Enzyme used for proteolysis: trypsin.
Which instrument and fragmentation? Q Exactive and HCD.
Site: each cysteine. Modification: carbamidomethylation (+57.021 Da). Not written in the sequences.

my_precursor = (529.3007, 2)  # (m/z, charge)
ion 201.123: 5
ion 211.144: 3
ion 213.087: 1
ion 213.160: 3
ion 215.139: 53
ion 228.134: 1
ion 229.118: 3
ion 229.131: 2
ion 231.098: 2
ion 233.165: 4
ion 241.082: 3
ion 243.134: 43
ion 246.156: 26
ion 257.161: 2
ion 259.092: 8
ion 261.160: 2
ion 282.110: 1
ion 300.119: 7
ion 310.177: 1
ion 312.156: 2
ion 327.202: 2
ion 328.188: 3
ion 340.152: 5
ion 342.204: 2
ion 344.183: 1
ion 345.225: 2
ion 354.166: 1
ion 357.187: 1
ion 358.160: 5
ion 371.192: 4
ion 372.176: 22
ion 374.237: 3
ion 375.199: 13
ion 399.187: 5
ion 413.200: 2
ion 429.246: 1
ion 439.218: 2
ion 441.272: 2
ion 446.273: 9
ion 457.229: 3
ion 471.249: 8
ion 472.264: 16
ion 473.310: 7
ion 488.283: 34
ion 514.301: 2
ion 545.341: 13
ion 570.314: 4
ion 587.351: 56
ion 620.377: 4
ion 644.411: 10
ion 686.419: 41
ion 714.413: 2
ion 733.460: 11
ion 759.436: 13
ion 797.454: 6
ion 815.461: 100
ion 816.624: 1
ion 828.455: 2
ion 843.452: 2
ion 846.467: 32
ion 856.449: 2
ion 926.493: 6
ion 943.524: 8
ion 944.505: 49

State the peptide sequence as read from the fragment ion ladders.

Neutral precursor mass: 1056.587 Da, from m/z 529.3007 at charge 2+.

y series (read from the C-terminus; start 19.018, water plus a proton):
y2 246.156: +227.138 = tentatively A + R, or L/I + N, or Q + V, order unknown
y3 375.199: +129.043 = E
y4 488.283: +113.084 = L/I
y5 587.351: +99.068 = V
y6 686.419: +99.068 = V
y7 815.461: +129.042 = E
y8 944.505: +129.044 = E
Beyond the last y ion, up to the whole peptide (MH+): 113.09 = L/I

From the N-terminus, the b series, with one proton (1.007) as its origin:
b2 243.134: +242.127 = tentatively E + L/I, or K + N, order unknown
b3 372.176: +129.042 = E
b4 471.249: +99.073 = V
b5 570.314: +99.065 = V

These singly charged ions give only part of the sequence: LEEVVLE(227.138 Da). L = Leu or Ile.

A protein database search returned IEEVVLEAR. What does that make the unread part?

227.138 = AR (calculated 227.138)
Calculated mass 1056.582 Da; observed 1056.587 Da.

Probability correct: 0.99
Fragment ions: y(2) (246.156), y(3) (375.199), y(4) (488.283), y(5) (587.351), y(6) (686.419), y(7) (815.461), y(8) (944.505), b(2) (243.134), b(3) (372.176), b(4) (471.249), b(5) (570.314), y(2)-NH3 (229.131), y(3)-H2O (357.187), y(7)-H2O (797.454), y(8)-H2O (926.493), b(3)-H2O (354.166), a(2) (215.139), a(3) (344.183), internal-EV-CO (201.123), internal-VL (213.160), internal-EV (229.118), internal-EE-CO (231.098), internal-EE-H2O (241.082), internal-EE (259.092), internal-EVV-H2O (310.177), internal-EVV (328.188), internal-EEV-H2O (340.152), internal-VLE (342.204), internal-EEV (358.160), internal-EVVL (441.272), internal-EEVV (457.229)